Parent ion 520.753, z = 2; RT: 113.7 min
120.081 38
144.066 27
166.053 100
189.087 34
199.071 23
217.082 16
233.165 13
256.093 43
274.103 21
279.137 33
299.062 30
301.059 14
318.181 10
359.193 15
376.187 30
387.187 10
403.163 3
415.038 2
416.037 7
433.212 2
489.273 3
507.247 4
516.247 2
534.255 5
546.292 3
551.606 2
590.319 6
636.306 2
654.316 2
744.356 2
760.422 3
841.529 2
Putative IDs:
* DTGIFLDLM[Oxidation] [99%]
Molecular formula: C46H73N9O16S
Share of listed intensity explained: 79%
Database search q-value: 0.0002
Source protein: X-ray repair cross-complementing protein 6 (XRCC6, P12956)
Organism: Homo sapiens
Observed mass: 1039.491 Da
Peptide ends: one end was not made by the enzyme
Residues whose order the peaks leave open: D1-T2, L6-D7
Identified fragments:
m/z 166.053: y1
m/z 256.093: b3-H2O
m/z 120.081: F immonium
m/z 189.087: a2
m/z 279.137: y2
m/z 376.187: int. FLD
m/z 199.071: b2-H2O
m/z 274.103: b3
m/z 217.082: b2
m/z 359.193: a4
m/z 318.181: int. GIF
m/z 387.187: b4
m/z 590.319: y5-CH4SO
m/z 534.255: b5
m/z 507.247: y4
m/z 489.273: int. IFLD
m/z 760.422: y7-CH4SO
m/z 654.316: y5
m/z 516.247: b5-H2O
m/z 636.306: y5-H2O
m/z 744.356: b7-H2O

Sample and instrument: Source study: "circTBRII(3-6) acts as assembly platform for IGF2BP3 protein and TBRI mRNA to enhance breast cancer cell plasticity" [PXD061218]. Biological source: Homo sapiens. The sample: strain: MDA-MB-231; material: cell lysate; extract: RNA pull-down with biotinylated antisense probe, on-bead tryptic digest. The proteins were cleaved with trypsin. Acquired on Orbitrap Exploris 480 with HCD.